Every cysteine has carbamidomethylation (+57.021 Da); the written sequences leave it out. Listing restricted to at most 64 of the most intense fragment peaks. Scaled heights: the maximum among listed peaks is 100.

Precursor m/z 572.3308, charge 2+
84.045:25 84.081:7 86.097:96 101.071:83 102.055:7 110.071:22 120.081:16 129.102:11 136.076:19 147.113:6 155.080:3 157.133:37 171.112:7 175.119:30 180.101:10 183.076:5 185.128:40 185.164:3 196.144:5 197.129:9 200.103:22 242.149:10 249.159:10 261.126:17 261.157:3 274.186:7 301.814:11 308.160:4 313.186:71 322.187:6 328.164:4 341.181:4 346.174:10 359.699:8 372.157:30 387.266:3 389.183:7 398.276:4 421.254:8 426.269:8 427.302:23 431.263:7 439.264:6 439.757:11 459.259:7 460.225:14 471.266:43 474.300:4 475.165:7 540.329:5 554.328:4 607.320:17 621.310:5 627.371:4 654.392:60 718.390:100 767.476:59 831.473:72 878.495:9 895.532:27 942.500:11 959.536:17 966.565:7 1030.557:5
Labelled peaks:
175.119: y1 +R
274.186: y2 +V
387.266: y3 +L
474.300: y4 +S
718.390: y6 +M(ox)P
359.699: y6²⁺
831.473: y7 +I
959.536: y8 +Q
1030.557: y9 +A
185.128: b2 +LA
313.186: b3 +Q
426.269: b4 +I
554.328: y5-NH3
654.392: y6-CH4SO
767.476: y7-CH4SO
895.532: y8-CH4SO
942.500: y8-NH3
471.266: y8-H2O²⁺
966.565: y9-CH4SO
157.133: a2
398.276: a4
540.329: prec-CH4SO²⁺
200.103: AQ internal
242.149: QI internal
261.126: IM(ox) internal
389.183: QIM(ox) internal
460.225: AQIM(ox) internal
84.045: imm(Q-NH3)
86.097: imm(L/I)
101.071: imm(Q)
Rank 1: LAQIM(ox)PSLVR
Confidence: almost certain, 99%
Molecular formula: C50H90N14O14S | Calculated mass: 1142.6482 Da | Cleavages seen: 8 of 9 | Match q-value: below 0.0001 | Protein's organism: Sordaria macrospora | Observed mass: 1142.647 Da | Order taken from the database: M5-P6

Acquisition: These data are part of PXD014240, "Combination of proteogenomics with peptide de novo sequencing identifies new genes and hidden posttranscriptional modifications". The sample derives from Sordaria macrospora. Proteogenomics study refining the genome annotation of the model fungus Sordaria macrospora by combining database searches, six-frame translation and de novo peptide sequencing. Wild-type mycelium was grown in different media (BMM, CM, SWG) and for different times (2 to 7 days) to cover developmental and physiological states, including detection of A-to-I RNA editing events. Conditions of this sample: strain: R19027 (wild type); genotype: wild type; genome: PRJNA391581; material: mycelium; time: 7 days; medium: BMM liquid medium; method: trypsin digestion, pH 8. Protein cleavage by trypsin.